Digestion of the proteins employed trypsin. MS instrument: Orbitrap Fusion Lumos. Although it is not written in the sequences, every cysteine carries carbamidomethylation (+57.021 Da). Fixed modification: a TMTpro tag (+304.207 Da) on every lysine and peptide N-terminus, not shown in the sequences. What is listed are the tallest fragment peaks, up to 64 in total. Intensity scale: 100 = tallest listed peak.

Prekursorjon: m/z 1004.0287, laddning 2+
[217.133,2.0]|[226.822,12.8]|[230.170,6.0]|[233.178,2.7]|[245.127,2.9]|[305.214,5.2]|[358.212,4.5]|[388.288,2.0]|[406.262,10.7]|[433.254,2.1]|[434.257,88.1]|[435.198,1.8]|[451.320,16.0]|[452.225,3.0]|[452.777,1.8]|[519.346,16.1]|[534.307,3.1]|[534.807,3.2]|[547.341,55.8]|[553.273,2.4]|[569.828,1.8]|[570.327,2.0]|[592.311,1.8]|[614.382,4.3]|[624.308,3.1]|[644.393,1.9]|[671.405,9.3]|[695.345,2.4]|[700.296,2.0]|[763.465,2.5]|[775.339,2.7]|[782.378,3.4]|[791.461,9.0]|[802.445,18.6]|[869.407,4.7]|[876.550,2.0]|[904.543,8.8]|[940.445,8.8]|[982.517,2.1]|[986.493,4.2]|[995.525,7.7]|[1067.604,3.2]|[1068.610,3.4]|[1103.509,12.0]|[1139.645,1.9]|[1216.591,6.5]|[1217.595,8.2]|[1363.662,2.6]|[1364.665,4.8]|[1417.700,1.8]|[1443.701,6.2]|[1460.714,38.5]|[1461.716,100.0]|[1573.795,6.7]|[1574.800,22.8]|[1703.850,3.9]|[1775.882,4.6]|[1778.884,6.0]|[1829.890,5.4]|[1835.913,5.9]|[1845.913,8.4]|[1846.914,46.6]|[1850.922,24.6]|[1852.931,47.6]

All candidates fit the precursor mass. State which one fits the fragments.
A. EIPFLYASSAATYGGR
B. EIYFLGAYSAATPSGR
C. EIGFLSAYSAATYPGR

Chosen: A (EIPFLYASSAATYGGR). Ion types: b and y; matched: 18 for A, 5 for B and 5 for C.

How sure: 0.99
Matched peaks: 434.257 -> b1+, 547.341 -> b2+, 1460.714 -> y14+, 519.346 -> a2+, 1103.509 -> y11+, 406.262 -> a1+, 791.461 -> b4+, 940.445 -> y10+, 904.543 -> b5+, 1217.595 -> y12+ M+1, 1573.795 -> y15+, 1216.591 -> y12+, 1443.701 -> y14-NH3+, 305.214 -> cleaved tag, 869.407 -> y9+, 358.212 -> internal IPF, 782.378 -> y8+, 1068.610 -> b6+ M+1, 1067.604 -> b6+, 624.308 -> y6+, 452.225 -> y4+, 245.127 -> internal PF, 1363.662 -> y13+, 763.465 -> a4+, 553.273 -> y5+, 695.345 -> y7+, 876.550 -> a5+, 217.133 -> internal PF-CO, 644.393 -> b3+, 435.198 -> y4-NH3+, 592.311 -> internal PFLYA